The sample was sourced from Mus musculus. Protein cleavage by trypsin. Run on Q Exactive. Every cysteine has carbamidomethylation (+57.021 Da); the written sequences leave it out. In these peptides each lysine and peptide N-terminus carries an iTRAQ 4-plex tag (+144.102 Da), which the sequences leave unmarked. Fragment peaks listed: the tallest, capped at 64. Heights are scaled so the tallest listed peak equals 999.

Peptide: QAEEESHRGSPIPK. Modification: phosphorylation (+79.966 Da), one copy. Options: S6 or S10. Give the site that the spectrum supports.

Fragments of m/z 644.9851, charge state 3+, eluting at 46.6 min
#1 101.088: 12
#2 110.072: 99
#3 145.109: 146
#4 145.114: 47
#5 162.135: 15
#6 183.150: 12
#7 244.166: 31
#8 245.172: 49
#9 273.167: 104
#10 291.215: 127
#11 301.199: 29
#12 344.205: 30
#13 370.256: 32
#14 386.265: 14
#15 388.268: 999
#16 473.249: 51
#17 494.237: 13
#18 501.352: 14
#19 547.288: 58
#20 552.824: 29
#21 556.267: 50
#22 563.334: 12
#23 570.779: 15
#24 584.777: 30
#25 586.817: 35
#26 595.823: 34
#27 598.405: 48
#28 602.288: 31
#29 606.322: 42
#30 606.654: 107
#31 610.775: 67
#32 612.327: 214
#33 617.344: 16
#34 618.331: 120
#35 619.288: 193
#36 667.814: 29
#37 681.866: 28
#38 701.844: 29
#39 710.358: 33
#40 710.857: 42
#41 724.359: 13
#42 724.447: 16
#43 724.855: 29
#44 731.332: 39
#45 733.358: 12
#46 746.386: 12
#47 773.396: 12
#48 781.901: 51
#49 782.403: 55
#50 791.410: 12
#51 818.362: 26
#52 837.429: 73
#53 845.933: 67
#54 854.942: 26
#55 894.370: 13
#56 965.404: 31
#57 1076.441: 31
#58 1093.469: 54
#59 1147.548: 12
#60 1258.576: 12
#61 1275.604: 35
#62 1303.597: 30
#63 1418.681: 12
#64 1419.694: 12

b8^2 at 556.267, b9^2 at 584.777 and b6 at 818.362 will fit S10 but will not fit S6. S10 bears the modification, and the peptide is QAEEESHRGS(+79.97)PIPK.

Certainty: 0.99
Explained peaks: 291.215 = y1, 388.268 = y2, 501.352 = y3, 598.405 = y4, 273.167 = b1, 344.205 = b2, 473.249 = b3, 602.288 = b4, 731.332 = b5, 818.362 = b6, 556.267 = b8^2, 584.777 = b9^2, 370.256 = y2-H2O, 724.447 = y6-H3PO4, 552.824 = y9-H3PO4^2, 617.344 = y10-H3PO4^2, 681.866 = y11-H3PO4^2, 746.386 = y12-H3PO4^2, 781.901 = y13-H3PO4^2, 619.288 = b10-H3PO4^2, 667.814 = b11-H3PO4^2, 724.359 = b12-H3PO4^2, 245.172 = a1, 612.327 = p-H3PO4^3, 110.072 = imm. H, 145.109 = tag ion, 782.403 = y13-H3PO4^2 isotope